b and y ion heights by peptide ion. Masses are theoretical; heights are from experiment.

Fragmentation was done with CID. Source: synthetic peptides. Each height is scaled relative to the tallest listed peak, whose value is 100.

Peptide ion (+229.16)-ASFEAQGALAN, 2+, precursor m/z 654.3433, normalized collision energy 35
moz: 317.182 | rel: 20 | assignment: y3; moz: 445.241 | rel: 20 | assignment: y5;
moz: 573.299 | rel: 30 | assignment: y6; moz: 644.336 | rel: 30 | assignment: y7;
moz: 664.350 | rel: 10 | assignment: b4; moz: 735.387 | rel: 30 | assignment: b5;
moz: 863.446 | rel: 50 | assignment: b6; moz: 991.505 | rel: 100 | assignment: b8;
moz: 1104.589 | rel: 60 | assignment: b9

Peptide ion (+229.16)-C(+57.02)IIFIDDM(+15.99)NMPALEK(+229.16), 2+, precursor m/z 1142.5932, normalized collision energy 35
moz: 376.276 | rel: 30 | assignment: y1; moz: 390.201 | rel: 25 | assignment: b1;
moz: 503.285 | rel: 45 | assignment: b2; moz: 505.318 | rel: 19 | assignment: y2;
moz: 516.292 | rel: 4 | assignment: y7^2; moz: 616.369 | rel: 47 | assignment: b3;
moz: 618.402 | rel: 7 | assignment: y3; moz: 689.440 | rel: 5 | assignment: y4;
moz: 763.437 | rel: 78 | assignment: b4; moz: 786.492 | rel: 100 | assignment: y5;
moz: 876.521 | rel: 64 | assignment: b5; moz: 917.533 | rel: 23 | assignment: y6;
moz: 991.548 | rel: 74 | assignment: b6; moz: 1031.576 | rel: 15 | assignment: y7;
moz: 1106.575 | rel: 82 | assignment: b7; moz: 1178.611 | rel: 33 | assignment: y8;
moz: 1253.611 | rel: 7 | assignment: b8; moz: 1293.638 | rel: 55 | assignment: y9;
moz: 1367.654 | rel: 16 | assignment: b9; moz: 1408.665 | rel: 34 | assignment: y10;
moz: 1498.694 | rel: 34 | assignment: b10; moz: 1521.749 | rel: 18 | assignment: y11;
moz: 1666.784 | rel: 3 | assignment: b12; moz: 1668.818 | rel: 14 | assignment: y12;
moz: 1781.901 | rel: 8 | assignment: y13; moz: 1894.986 | rel: 10 | assignment: y14;
moz: 1908.911 | rel: 10 | assignment: b14

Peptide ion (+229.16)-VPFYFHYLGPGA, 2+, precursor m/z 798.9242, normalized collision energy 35
moz: 244.129 | rel: 6 | assignment: y3; moz: 301.151 | rel: 13 | assignment: y4;
moz: 329.239 | rel: 12 | assignment: b1; moz: 414.235 | rel: 8 | assignment: y5;
moz: 510.779 | rel: 79 | assignment: b6^2; moz: 512.748 | rel: 2 | assignment: y9^2;
moz: 573.360 | rel: 2 | assignment: b3; moz: 577.298 | rel: 10 | assignment: y6;
moz: 592.311 | rel: 100 | assignment: b7^2; moz: 634.809 | rel: 11 | assignment: y11^2;
moz: 648.853 | rel: 61 | assignment: b8^2; moz: 677.363 | rel: 67 | assignment: b9^2;
moz: 714.357 | rel: 9 | assignment: y7; moz: 725.890 | rel: 5 | assignment: b10^2;
moz: 736.423 | rel: 10 | assignment: b4; moz: 754.400 | rel: 34 | assignment: b11^2;
moz: 861.425 | rel: 2 | assignment: y8; moz: 883.492 | rel: 35 | assignment: b5;
moz: 1020.550 | rel: 27 | assignment: b6; moz: 1024.489 | rel: 1 | assignment: y9;
moz: 1183.614 | rel: 24 | assignment: b7; moz: 1268.610 | rel: 24 | assignment: y11;
moz: 1296.698 | rel: 19 | assignment: b8; moz: 1353.719 | rel: 13 | assignment: b9

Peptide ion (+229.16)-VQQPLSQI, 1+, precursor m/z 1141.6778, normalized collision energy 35
moz: 329.239 | rel: 5 | assignment: b1; moz: 347.193 | rel: 1 | assignment: y3;
moz: 457.297 | rel: 34 | assignment: b2; moz: 557.329 | rel: 39 | assignment: y5;
moz: 585.356 | rel: 100 | assignment: b3; moz: 682.409 | rel: 8 | assignment: b4;
moz: 685.388 | rel: 1 | assignment: y6; moz: 795.493 | rel: 37 | assignment: b5;
moz: 813.446 | rel: 2 | assignment: y7; moz: 882.525 | rel: 28 | assignment: b6;
moz: 1010.583 | rel: 21 | assignment: b7

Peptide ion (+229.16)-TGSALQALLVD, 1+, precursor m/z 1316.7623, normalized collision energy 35
moz: 475.271 | rel: 4 | assignment: b3; moz: 546.308 | rel: 6 | assignment: b4;
moz: 659.393 | rel: 13 | assignment: b5; moz: 787.451 | rel: 28 | assignment: b6;
moz: 858.488 | rel: 40 | assignment: b7; moz: 971.572 | rel: 69 | assignment: b8;
moz: 1084.656 | rel: 100 | assignment: b9; moz: 1183.725 | rel: 98 | assignment: b10

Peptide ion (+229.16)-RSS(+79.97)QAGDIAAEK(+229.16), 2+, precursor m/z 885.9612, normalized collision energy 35
moz: 376.276 | rel: 48 | assignment: y1; moz: 386.271 | rel: 9 | assignment: b1;
moz: 438.255 | rel: 2 | assignment: y6^2; moz: 448.713 | rel: 3 | assignment: b6^2;
moz: 473.303 | rel: 56 | assignment: b2; moz: 502.285 | rel: 7 | assignment: y8^2;
moz: 505.318 | rel: 12 | assignment: y2; moz: 506.227 | rel: 3 | assignment: b7^2;
moz: 566.314 | rel: 3 | assignment: y9^2; moz: 576.355 | rel: 15 | assignment: y3;
moz: 598.287 | rel: 4 | assignment: b9^2; moz: 633.806 | rel: 8 | assignment: b10^2;
moz: 640.302 | rel: 4 | assignment: b3; moz: 647.393 | rel: 16 | assignment: y4;
moz: 649.813 | rel: 4 | assignment: y10^2; moz: 693.329 | rel: 2 | assignment: y11^2;
moz: 698.327 | rel: 94 | assignment: b11^2; moz: 760.477 | rel: 100 | assignment: y5;
moz: 768.360 | rel: 10 | assignment: b4; moz: 839.397 | rel: 27 | assignment: b5;
moz: 875.504 | rel: 7 | assignment: y6; moz: 896.419 | rel: 6 | assignment: b6;
moz: 932.525 | rel: 29 | assignment: y7; moz: 1003.562 | rel: 12 | assignment: y8;
moz: 1011.446 | rel: 63 | assignment: b7; moz: 1124.530 | rel: 9 | assignment: b8;
moz: 1131.621 | rel: 12 | assignment: y9; moz: 1195.567 | rel: 12 | assignment: b9;
moz: 1266.604 | rel: 5 | assignment: b10; moz: 1298.619 | rel: 13 | assignment: y10;
moz: 1385.651 | rel: 5 | assignment: y11; moz: 1395.647 | rel: 14 | assignment: b11

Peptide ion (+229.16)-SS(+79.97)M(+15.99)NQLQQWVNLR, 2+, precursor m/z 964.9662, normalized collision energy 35
moz: 288.203 | rel: 9 | assignment: y2; moz: 317.202 | rel: 16 | assignment: b1;
moz: 402.246 | rel: 51 | assignment: y3; moz: 472.259 | rel: 10 | assignment: y7^2;
moz: 484.201 | rel: 24 | assignment: b2; moz: 501.314 | rel: 45 | assignment: y4;
moz: 528.801 | rel: 8 | assignment: y8^2; moz: 592.830 | rel: 4 | assignment: y9^2;
moz: 631.236 | rel: 4 | assignment: b3; moz: 649.852 | rel: 3 | assignment: y10^2;
moz: 687.394 | rel: 90 | assignment: y5; moz: 723.370 | rel: 4 | assignment: y11^2;
moz: 745.279 | rel: 27 | assignment: b4; moz: 806.869 | rel: 15 | assignment: y12^2;
moz: 815.452 | rel: 94 | assignment: y6; moz: 873.338 | rel: 55 | assignment: b5;
moz: 943.511 | rel: 100 | assignment: y7; moz: 986.422 | rel: 37 | assignment: b6;
moz: 1056.595 | rel: 74 | assignment: y8; moz: 1114.480 | rel: 51 | assignment: b7;
moz: 1184.653 | rel: 44 | assignment: y9; moz: 1242.539 | rel: 45 | assignment: b8;
moz: 1298.696 | rel: 39 | assignment: y10; moz: 1428.618 | rel: 28 | assignment: b9;
moz: 1445.732 | rel: 48 | assignment: y11; moz: 1527.686 | rel: 37 | assignment: b10;
moz: 1612.730 | rel: 14 | assignment: y12; moz: 1641.729 | rel: 8 | assignment: b11;
moz: 1754.813 | rel: 25 | assignment: b12

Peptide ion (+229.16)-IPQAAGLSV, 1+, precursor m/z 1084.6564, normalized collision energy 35
moz: 343.254 | rel: 9 | assignment: b1; moz: 517.298 | rel: 4 | assignment: y6;
moz: 568.366 | rel: 10 | assignment: b3; moz: 639.403 | rel: 16 | assignment: b4;
moz: 710.440 | rel: 26 | assignment: b5; moz: 742.409 | rel: 100 | assignment: y8;
moz: 767.461 | rel: 21 | assignment: b6; moz: 880.545 | rel: 62 | assignment: b7;
moz: 967.577 | rel: 34 | assignment: b8

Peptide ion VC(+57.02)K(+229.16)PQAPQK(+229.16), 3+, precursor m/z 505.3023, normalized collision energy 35
moz: 260.106 | rel: 2 | assignment: b2; moz: 301.197 | rel: 36 | assignment: y3^2;
moz: 309.186 | rel: 2 | assignment: b3^2; moz: 336.716 | rel: 8 | assignment: y4^2;
moz: 376.276 | rel: 10 | assignment: y1; moz: 400.745 | rel: 1 | assignment: y5^2;
moz: 421.741 | rel: 13 | assignment: b5^2; moz: 449.271 | rel: 41 | assignment: y6^2;
moz: 457.260 | rel: 100 | assignment: b6^2; moz: 569.816 | rel: 3 | assignment: b8^2;
moz: 601.387 | rel: 54 | assignment: y3; moz: 617.364 | rel: 17 | assignment: b3;
moz: 627.900 | rel: 10 | assignment: y7^2; moz: 672.424 | rel: 8 | assignment: y4;
moz: 842.476 | rel: 2 | assignment: b5; moz: 897.536 | rel: 1 | assignment: y6;
moz: 913.513 | rel: 10 | assignment: b6

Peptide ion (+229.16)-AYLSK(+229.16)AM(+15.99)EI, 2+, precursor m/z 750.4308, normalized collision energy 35
moz: 464.271 | rel: 17 | assignment: b2; moz: 511.326 | rel: 33 | assignment: b5^2;
moz: 546.845 | rel: 33 | assignment: b6^2; moz: 577.355 | rel: 17 | assignment: b3;
moz: 620.362 | rel: 50 | assignment: b7^2; moz: 684.883 | rel: 100 | assignment: b8^2;
moz: 923.507 | rel: 17 | assignment: y6